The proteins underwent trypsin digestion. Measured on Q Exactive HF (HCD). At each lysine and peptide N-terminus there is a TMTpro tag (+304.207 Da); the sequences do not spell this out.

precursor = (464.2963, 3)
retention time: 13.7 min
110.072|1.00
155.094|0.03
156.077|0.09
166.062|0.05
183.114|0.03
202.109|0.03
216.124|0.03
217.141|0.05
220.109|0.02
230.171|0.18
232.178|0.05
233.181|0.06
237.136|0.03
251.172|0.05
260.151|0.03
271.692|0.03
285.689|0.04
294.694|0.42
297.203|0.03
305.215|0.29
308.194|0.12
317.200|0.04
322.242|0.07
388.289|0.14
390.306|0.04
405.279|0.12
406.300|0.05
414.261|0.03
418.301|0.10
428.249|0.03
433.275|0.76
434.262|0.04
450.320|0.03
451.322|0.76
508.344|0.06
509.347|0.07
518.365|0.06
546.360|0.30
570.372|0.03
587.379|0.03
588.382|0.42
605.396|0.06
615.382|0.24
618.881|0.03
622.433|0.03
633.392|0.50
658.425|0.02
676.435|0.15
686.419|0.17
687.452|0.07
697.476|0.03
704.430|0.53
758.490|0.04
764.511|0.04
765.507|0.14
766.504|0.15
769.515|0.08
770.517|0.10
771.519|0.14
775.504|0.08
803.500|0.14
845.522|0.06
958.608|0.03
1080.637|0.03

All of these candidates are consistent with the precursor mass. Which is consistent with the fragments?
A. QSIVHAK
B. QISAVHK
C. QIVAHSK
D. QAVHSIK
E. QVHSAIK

B fits best. Matched b and y fragment ions: 5 for A, 12 for B, 5 for C, 3 for D and 3 for E.

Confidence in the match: 0.99
Peak labels:
110.072	Imm-H
237.136	internal VH
294.694	y2^2
305.215	cleaved tag
405.279	a1
414.261	y5-18^2
433.275	b1
451.322	y1
518.365	a2
546.360	b2
570.372	y2-18
588.382	y2
605.396	a3
615.382	b3-18
633.392	b3
676.435	a4
686.419	b4-18
687.452	y3
704.430	b4
758.490	y4
775.504	a5
803.500	b5
845.522	y5
958.608	y6